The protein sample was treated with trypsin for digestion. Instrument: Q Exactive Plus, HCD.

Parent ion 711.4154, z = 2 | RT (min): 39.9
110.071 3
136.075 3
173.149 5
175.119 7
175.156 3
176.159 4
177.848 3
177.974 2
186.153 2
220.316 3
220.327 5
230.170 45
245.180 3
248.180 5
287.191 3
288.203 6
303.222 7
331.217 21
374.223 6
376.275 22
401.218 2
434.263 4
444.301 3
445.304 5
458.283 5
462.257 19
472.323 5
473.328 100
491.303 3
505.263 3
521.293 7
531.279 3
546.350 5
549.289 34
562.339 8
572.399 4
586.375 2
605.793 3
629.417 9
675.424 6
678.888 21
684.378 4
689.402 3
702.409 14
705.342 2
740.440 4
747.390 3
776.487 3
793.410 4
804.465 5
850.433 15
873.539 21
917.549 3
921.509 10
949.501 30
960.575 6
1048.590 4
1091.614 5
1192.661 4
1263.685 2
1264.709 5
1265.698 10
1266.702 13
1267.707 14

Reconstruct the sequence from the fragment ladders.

The precursor ion at m/z 711.4154 carries charge 2+, so its neutral mass is 1420.816 Da.

The y ions, taken from the C-terminus, build up from water plus a proton (19.018):
y1 376.275: +357.257 = K(+229.16)
y2 473.328: +97.053 = P
y3 572.399: +99.071 = V
y4 629.417: +57.018 = G
y5 776.487: +147.070 = F
y6 873.539: +97.052 = P
y7 960.575: +87.036 = S
y8 1091.614: +131.039 = M
Difference between MH+ and the last y ion: 330.21 = T with the terminal +229.16

Starting from a proton (1.007), the b series reads from the N-terminus:
b1 331.217: +330.210 = T with the terminal +229.16
b2 462.257: +131.040 = M
b3 549.289: +87.032 = S
b5 793.410: +244.121 = a gap that may be F + P, or L/I + M (this step gives no order)
b6 850.433: +57.023 = G
b7 949.501: +99.068 = V
Step from the last b ion to MH+ less water: 454.31 = a gap that may be K(+229.16) + P (this step gives no order)

Peptide matched to the spectrum: [TMT6plex]-TMSPFGVPK[TMT6plex], computed mass 1420.815 Da.

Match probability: 99%
Ions assigned: [(376.275, "y1"), (473.328, "y2"), (572.399, "y3"), (629.417, "y4"), (776.487, "y5"), (873.539, "y6"), (960.575, "y7"), (1091.614, "y8"), (331.217, "b1"), (462.257, "b2"), (549.289, "b3"), (793.410, "b5"), (850.433, "b6"), (949.501, "b7"), (531.279, "b3-18"), (303.222, "a1"), (434.263, "a2"), (521.293, "a3"), (921.509, "a7"), (702.409, "precursor-18^2+"), (401.218, "int. PFGV"), (230.170, "whole tag")]